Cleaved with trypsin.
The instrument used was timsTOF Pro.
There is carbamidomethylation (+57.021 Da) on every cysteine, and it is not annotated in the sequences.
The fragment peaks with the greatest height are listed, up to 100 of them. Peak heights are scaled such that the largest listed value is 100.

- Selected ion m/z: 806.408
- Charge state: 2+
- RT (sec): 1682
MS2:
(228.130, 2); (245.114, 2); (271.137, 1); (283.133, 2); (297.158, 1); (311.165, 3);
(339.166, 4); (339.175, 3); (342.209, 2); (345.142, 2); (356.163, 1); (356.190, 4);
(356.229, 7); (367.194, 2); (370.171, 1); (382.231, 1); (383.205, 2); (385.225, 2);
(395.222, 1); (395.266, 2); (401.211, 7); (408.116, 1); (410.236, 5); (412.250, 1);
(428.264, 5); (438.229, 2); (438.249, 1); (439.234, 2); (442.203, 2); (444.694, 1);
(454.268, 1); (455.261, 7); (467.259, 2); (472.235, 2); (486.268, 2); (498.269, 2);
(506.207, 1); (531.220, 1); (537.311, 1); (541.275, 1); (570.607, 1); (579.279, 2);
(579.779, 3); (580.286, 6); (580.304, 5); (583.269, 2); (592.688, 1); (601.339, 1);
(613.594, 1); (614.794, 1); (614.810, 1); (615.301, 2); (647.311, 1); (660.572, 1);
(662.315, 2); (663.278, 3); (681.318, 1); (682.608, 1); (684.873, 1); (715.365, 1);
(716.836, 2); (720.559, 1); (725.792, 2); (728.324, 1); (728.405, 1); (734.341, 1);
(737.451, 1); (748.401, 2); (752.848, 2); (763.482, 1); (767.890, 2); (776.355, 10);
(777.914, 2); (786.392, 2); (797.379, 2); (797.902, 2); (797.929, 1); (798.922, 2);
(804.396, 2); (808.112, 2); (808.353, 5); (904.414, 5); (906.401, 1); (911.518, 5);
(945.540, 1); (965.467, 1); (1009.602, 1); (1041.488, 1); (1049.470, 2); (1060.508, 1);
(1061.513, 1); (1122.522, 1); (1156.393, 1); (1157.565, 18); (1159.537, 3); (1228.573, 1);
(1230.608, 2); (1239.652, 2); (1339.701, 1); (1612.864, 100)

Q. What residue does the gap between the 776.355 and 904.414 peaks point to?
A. gap=128.059; residue=glutamine (Q); residue mass=128.059

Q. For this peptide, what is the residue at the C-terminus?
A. R, arginine.

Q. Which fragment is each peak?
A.
| m/z | ion |
|---|---|
| 401.211 | y3 |
| 776.355 | y6 |
| 904.414 | y7 |
| 1060.508 | y9 |
| 1157.565 | y10 |
| 579.279 | y10++ |
| 1228.573 | y11 |
| 614.794 | y11++ |
| 271.137 | b3 |
| 455.261 | b5 |
| 383.205 | y3-H2O |
| 367.194 | b4-NH3 |
| 438.229 | b5-NH3 |
| 797.902 | precursor-NH3++ |
| 579.779 | y10++ iso1 |
| 615.301 | y11++ iso1 |
| 1061.513 | y9 iso1 |

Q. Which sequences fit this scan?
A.
- VGNLAPGVQPYDPER - 99%

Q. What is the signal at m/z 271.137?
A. m/z 271.137 is labelled b3, which refers to the first 3 residues (VGN), charge 1+.

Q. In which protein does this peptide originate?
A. Type I secretion outer membrane protein RsaFa (rsaFa, A0A0H3C731), residues 432 to 446.

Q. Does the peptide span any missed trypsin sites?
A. No missed sites.

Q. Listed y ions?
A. y3, y6, y7, y9, y10 and y11.